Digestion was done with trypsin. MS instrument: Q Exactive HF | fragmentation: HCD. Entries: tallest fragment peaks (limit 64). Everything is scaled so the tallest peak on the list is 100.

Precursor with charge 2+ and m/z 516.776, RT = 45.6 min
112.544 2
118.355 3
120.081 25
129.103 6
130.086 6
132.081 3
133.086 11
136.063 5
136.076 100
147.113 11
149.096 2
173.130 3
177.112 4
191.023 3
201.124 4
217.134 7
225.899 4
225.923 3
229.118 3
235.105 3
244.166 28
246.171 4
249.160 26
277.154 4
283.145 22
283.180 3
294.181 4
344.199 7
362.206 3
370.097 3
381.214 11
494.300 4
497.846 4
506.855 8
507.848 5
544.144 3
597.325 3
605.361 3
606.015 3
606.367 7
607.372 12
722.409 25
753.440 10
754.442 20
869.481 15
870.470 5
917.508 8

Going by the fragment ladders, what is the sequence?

The precursor appears at m/z 516.776 with charge 2+; its neutral mass is 1031.537 Da.

y ladder as read from the C-terminus, with water plus a proton (19.018) as the base:
y1 147.113: +128.095 = K
y2 294.181: +147.068 = F
y3 381.214: +87.033 = S
y4 494.300: +113.086 = L/I
y6 722.409: +228.109 = a gap, perhaps D + L/I, or E + V, or M + P
y7 869.481: +147.072 = F
Difference between MH+ and the last y ion: 163.06 = Y

So far the sequence reads YF<gap 228.109>LSFK, with masses in place of the unread parts. Any L could be I.

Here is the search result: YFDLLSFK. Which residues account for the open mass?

Gap 228.109 -> DL (228.111)
Its calculated mass is 1031.533 Da, and the precursor gives 1031.537.

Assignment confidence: 0.99
Annotation:
- imm(F), 120.08
- y1-H2O, 129.10
- y1-NH3, 130.09
- imm(Y), 136.08
- y1, 147.11
- int. LS-CO, 173.13
- int. LS, 201.12
- int. DL, 229.12
- y2-NH3, 277.15
- a2, 283.15
- y2, 294.18
- y3, 381.21
- y4, 494.30
- y6, 722.41
- y7, 869.48